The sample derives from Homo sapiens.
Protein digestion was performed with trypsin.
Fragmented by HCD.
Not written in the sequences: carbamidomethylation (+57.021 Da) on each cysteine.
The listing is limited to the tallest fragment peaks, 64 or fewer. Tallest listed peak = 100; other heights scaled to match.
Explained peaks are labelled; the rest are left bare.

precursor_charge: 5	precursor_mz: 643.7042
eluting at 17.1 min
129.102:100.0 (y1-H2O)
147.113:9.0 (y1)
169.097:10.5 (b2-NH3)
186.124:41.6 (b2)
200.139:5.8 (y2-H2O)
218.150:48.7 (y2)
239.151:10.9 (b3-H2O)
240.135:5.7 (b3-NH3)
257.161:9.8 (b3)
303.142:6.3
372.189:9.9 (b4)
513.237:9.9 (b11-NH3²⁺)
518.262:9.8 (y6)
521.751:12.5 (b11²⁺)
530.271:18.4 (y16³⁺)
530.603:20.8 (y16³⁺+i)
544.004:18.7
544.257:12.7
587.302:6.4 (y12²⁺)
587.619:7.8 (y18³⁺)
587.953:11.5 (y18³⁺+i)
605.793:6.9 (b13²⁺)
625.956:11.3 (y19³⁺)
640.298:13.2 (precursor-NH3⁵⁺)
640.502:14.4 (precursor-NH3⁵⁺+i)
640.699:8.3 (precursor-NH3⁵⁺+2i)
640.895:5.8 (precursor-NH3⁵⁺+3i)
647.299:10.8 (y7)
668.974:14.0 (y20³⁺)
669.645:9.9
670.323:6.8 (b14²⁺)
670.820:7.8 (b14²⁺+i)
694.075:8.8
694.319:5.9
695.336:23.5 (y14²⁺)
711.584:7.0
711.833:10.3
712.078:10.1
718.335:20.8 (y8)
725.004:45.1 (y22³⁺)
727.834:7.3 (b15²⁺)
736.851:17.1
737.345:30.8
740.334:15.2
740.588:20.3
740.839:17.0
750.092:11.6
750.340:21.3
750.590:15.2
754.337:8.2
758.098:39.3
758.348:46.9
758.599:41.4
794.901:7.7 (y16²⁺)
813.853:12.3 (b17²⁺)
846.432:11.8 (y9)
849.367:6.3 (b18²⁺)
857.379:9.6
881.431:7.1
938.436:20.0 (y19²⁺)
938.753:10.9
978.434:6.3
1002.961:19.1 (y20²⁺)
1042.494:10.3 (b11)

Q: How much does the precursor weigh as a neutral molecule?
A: Applying (m/z − 1.00728) × 5 yields 3213.485 Da.

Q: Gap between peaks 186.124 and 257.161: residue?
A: The difference is 71.037, which corresponds to alanine (A), residue mass 71.037.

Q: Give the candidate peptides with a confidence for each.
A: GKADAGKEGNNPAEN[Deamidated]GDAKTDQAQKAEGAGDAK, 99%